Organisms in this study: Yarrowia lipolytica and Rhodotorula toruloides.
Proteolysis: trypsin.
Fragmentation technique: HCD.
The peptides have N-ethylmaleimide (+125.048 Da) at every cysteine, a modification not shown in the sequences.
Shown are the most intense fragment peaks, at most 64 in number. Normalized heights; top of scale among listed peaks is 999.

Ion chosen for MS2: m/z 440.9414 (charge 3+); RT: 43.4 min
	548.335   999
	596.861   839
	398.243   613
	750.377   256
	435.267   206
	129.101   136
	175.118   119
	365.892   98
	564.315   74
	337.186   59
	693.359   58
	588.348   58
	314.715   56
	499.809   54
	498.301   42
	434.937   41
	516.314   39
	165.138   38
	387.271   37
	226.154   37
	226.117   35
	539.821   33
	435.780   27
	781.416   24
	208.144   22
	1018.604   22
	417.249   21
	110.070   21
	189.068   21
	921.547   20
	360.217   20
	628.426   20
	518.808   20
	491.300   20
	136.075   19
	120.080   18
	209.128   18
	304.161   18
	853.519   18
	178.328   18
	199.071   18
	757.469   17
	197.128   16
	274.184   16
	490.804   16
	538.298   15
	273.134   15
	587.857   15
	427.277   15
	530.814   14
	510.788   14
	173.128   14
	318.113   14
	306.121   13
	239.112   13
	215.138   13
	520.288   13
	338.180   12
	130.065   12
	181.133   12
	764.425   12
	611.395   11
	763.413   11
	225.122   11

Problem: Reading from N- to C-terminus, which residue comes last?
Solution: Arginine [R].

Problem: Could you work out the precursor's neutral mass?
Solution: 1319.802 Da, where the mass equals 3 times (m/z − 1.00728).

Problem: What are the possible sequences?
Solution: KPPQIEAILRR (0.99)

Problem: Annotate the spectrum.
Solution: 548.335 is y9^2+; 596.861 is y10^2+; 398.243 is y10^3+; 435.267 is precursor-17^3+; 175.118 is y1; 365.892 is y9^3+; 588.348 is y10-17^2+; 314.715 is y5^2+; 499.809 is y8^2+; 434.937 is precursor-18^3+; 226.154 is b2; 226.117 is int(PQ); 539.821 is y9-17^2+; 435.780 is y7^2+; 208.144 is b2-18; 628.426 is y5; 491.300 is y8-17^2+; 209.128 is b2-17; 853.519 is y7-17; 757.469 is y6; 490.804 is y8-18^2+; 587.857 is y10-18^2+; 427.277 is y3-17; 764.425 is b7; 611.395 is y5-17
Looks chimeric with: MGEFLER, 2+, precursor 441.21. Ions: 189.068 is b2; 304.161 is y2; 318.113 is b3; 564.315 is y4; 693.359 is y5; 750.377 is y6